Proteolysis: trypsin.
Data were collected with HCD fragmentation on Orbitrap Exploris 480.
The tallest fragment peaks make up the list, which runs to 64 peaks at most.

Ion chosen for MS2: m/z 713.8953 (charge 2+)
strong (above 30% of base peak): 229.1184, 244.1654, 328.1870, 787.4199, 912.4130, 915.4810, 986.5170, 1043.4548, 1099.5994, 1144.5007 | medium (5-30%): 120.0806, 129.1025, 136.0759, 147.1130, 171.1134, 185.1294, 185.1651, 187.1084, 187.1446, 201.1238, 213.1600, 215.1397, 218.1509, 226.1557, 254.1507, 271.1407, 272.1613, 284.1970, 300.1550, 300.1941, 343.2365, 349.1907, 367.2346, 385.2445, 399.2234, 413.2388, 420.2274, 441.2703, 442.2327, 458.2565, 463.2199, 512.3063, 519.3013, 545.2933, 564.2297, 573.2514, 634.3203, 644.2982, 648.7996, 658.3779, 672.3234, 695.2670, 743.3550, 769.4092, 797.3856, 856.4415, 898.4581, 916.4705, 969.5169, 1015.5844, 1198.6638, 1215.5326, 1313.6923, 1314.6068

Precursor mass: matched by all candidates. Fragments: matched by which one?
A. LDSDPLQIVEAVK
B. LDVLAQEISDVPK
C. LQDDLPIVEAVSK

The answer is B. Compare the matched b and y ions: 4 for A, 18 for B and 2 for C.

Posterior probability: 99%
What each peak is: 147.1130 [y1], 244.1654 [y2], 343.2365 [y3], 458.2565 [y4], 545.2933 [y5], 658.3779 [y6], 787.4199 [y7], 915.4810 [y8], 986.5170 [y9], 1099.5994 [y10], 1198.6638 [y11], 1313.6923 [y12], 229.1184 [b2], 328.1870 [b3], 441.2703 [b4], 512.3063 [b5], 769.4092 [b7], 969.5169 [b9], 129.1025 [y1-H2O], 226.1557 [y2-H2O], 898.4581 [y8-NH3], 201.1238 [a2], 300.1941 [a3], 185.1294 [int. LA], 185.1651 [int. VL-CO], 213.1600 [int. VL], 399.2234 [int. DVLA], 442.2327 [int. LAQE]
Looks chimeric with: LGLTMDYDVAMAK (2+, m/z 714.35): 171.1134 [b2], 218.1509 [y2], 284.1970 [b3], 349.1907 [y3], 385.2445 [b4], 420.2274 [y4], 634.3203 [y6], 797.3856 [y7], 912.4130 [y8], 1043.4548 [y9], 1144.5007 [y10], 1314.6068 [y12]